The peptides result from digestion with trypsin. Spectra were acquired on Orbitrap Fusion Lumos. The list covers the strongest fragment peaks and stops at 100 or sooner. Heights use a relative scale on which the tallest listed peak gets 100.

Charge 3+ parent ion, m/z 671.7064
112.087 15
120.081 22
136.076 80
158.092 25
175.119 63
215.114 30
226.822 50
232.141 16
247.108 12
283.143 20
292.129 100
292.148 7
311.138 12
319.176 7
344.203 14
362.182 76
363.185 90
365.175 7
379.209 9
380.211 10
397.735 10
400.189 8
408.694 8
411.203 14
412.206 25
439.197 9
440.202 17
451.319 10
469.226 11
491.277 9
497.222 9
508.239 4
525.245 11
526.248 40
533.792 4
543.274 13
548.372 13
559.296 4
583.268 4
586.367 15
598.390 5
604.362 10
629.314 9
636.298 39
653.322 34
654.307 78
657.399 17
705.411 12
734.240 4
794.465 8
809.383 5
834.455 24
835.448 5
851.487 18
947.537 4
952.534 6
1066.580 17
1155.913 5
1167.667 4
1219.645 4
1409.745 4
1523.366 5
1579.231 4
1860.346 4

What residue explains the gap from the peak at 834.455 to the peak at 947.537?
That is a gap of 113.082, so it matches leucine or isoleucine (L/I) (residue mass 113.084).

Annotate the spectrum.
112.087 [imm. R-NH3]; 158.092 [y1-NH3]; 175.119 [y1]; 397.735 [y7(2+)]; 491.277 [b2]; 533.792 [y10(2+)]; 586.367 [y5]; 604.362 [b3]; 657.399 [y6]; 705.411 [b4]; 794.465 [y7]; 834.455 [b5]; 851.487 [y8]; 947.537 [b6]; 952.534 [y9]; 1066.580 [y10]; 1219.645 [b9]; 1409.745 [y13]

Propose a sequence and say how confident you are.
(tmtpro)-GEITEINTGHAGQLLR
Posterior probability: 0.99

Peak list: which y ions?
y1, y5, y6, y7, y8, y9, y10 and y13.